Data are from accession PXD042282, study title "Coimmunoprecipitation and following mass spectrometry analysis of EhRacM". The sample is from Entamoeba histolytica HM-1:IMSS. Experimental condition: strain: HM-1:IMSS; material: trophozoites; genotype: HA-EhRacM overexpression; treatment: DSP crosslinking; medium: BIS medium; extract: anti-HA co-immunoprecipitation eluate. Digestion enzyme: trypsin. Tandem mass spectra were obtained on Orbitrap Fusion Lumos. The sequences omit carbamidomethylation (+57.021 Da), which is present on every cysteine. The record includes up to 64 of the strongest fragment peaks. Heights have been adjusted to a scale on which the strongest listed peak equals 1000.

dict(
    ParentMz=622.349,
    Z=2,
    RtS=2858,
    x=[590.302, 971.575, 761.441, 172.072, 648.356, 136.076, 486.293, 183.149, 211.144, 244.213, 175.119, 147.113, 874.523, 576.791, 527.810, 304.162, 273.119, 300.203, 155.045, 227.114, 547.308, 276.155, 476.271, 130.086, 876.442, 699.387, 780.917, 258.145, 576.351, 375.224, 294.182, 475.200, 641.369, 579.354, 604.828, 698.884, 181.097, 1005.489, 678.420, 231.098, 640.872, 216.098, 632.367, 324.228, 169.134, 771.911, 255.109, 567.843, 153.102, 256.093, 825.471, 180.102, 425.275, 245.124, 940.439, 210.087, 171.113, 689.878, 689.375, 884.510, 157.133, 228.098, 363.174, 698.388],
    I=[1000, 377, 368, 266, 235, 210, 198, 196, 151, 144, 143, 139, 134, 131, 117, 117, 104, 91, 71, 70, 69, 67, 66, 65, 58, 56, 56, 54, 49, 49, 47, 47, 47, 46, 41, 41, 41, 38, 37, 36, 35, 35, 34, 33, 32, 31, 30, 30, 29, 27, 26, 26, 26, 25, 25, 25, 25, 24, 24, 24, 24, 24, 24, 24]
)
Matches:
  GNTPIITATVEK [99%]
Modified residues: none; Formula: C54H94N14O19; Calculated mass: 1242.6820 Da; Intensity explained: 49%; Bonds covered: 10 of 11; From protein: PH domain containing protein (EHI_192960, B1N4D4); Stretches of unproven order: G1-N2
Fragment ions: y1 147.113 | y2 276.155 | y3 375.224 | y4 476.271 | y5 547.308 | y6 648.356 | y7 761.441 | y8 874.523 | y9 971.575 | y9^2 486.293 | b2 172.072 | b3 273.119 | y1-NH3 130.086 | y2-H2O 258.145 | y10-H2O^2 527.810 | b2-NH3 155.045 | b3-H2O 255.109 | b3-NH3 256.093 | a3 245.124 | int(PI-CO) 183.149 | int(PI) 211.144 | int(NT) 216.098 | int(PII) 324.228 | int(TPII) 425.275